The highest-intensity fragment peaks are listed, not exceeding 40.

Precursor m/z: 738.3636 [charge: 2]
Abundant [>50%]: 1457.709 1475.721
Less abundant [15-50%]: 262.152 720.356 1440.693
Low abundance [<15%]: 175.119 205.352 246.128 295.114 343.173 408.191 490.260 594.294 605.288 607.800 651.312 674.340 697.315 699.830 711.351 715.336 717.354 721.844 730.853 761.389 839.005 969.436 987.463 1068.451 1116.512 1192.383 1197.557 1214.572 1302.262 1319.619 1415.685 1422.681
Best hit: RADGSLDRDLDSR
Match confidence: secure
Modified residues: none
Calculated monoisotopic mass: 1474.7124 Da
Intensity explained: 40%
Bonds covered: 7 of 12
Neutral mass: 1474.713 Da
Residues whose order the peaks leave open: A2-D3, G4-D7, L10-D11
Fragment annotation: 1475.721 (parent); 262.152 (y2); 1319.619 (y12); 343.173 (b3); 715.336 (b7); 651.312 (b12(2+)); 1197.557 (b11-NH3); 1214.572 (b11); 175.119 (y1); 761.389 (y6); 969.436 (b9-NH3); 605.288 (y5); 490.260 (y4)

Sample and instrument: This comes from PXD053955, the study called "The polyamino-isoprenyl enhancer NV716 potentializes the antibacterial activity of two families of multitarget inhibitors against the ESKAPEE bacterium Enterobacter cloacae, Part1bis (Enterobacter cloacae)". Origin (species): Enterobacter cloacae. Sample details: strain: ATCC 23355; material: cell lysate; extract: streptavidin enrichment of click-labelled proteins. Cleavage enzyme: trypsin. Acquisition instrument: Q Exactive Plus. The peak lists were processed by MaxQuant, which moves fragments of known charge to their 1+ m/z.